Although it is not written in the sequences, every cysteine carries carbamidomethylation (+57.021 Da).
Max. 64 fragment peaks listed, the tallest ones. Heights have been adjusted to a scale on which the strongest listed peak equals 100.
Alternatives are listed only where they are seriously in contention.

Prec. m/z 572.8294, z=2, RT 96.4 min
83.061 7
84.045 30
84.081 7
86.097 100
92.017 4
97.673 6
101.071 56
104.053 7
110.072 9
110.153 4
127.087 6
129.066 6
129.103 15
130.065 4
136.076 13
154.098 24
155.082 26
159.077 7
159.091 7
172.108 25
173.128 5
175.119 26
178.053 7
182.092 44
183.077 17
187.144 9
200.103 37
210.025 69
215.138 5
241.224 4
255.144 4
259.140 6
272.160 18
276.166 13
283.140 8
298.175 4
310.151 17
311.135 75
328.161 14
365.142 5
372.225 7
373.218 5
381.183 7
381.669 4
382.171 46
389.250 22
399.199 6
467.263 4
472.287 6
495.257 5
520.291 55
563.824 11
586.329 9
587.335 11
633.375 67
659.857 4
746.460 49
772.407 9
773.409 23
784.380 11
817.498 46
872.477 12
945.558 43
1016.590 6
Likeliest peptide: QAQALIMLTR, 99%
Mods: none; Monoisotopic mass: 1143.6434 Da; Mass error: +0.7 ppm; Share of listed intensity explained: 69%; Backbone bonds with an ion: 9 of 9
Peaks accounted for: 175.119 = y1, 276.166 = y2, 389.250 = y3, 520.291 = y4, 633.375 = y5, 746.460 = y6, 817.498 = y7, 945.558 = y8, 1016.590 = y9, 200.103 = b2, 328.161 = b3, 399.199 = b4, 259.140 = y2-NH3, 372.225 = y3-NH3, 182.092 = b2-H2O, 183.077 = b2-NH3, 310.151 = b3-H2O, 311.135 = b3-NH3, 382.171 = b4-NH3, 495.257 = b5-NH3, 101.071 = a1, 172.108 = a2, 563.824 = precursor-H2O(2+), 187.144 = int LT-CO, 215.138 = int LT, 84.045 = Imm-Q-NH3, 86.097 = Imm-L/I, 104.053 = Imm-M
Probable second peptide in the scan: TGIVWNVTPR (2+), giving 159.077 = b2, 272.160 = b3, 373.218 = y3, 472.287 = y4, 586.329 = y5, 772.407 = y6

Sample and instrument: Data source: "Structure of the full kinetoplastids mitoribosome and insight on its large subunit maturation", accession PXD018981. Organisms in this study: Leishmania tarentolae and Trypanosoma cruzi cruzi. The protease here was trypsin. Acquired on Q Exactive.